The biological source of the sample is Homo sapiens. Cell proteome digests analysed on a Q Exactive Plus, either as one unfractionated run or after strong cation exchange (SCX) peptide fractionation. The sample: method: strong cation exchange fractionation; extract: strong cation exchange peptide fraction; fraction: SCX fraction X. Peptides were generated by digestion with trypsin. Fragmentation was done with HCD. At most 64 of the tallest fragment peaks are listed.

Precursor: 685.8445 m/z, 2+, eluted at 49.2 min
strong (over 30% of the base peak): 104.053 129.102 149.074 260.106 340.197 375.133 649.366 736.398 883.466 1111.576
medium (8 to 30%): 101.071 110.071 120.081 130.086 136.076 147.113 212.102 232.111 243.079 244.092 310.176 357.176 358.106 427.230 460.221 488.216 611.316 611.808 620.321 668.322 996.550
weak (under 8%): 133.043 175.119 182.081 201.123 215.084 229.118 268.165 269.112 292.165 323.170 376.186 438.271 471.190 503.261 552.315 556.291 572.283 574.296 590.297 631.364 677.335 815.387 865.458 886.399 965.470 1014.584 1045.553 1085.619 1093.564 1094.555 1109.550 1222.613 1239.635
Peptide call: MQDLFSPNKYK
Estimated confidence: very high
Modifications: none
Share of listed intensity explained: 85%
Source protein: Nebulin (NEB, P20929)
Position in protein: 92-102
Residues the ladder does not order: none
Fragment ions: imm. Q 101.071; imm. M 104.053; imm. F 120.081; y1-18 129.102; y1-17 130.086; imm. Y 136.076; y1 147.113; int DL-28 201.123; int PN 212.102; int DL 229.118; a2 232.111; b2-17 243.079; int QD 244.092; b2 260.106; y2-18 292.165; y2 310.176; int PNK 340.197; int QDL 357.176; b3-17 358.106; b3 375.133; int DLF 376.186; int SPNK 427.230; y3 438.271; a4 460.221; b4-17 471.190; b4 488.216; int PNKY 503.261; y4 552.315; y9^2 556.291; y10-18^2 611.316; y10-17^2 611.808; y10^2 620.321; y5 649.366; parent-17^2 677.335; y6 736.398; y7-18 865.458; y7 883.466; y8 996.550; y9-18 1093.564; y9-17 1094.555; y9 1111.576; y10-17 1222.613; y10 1239.635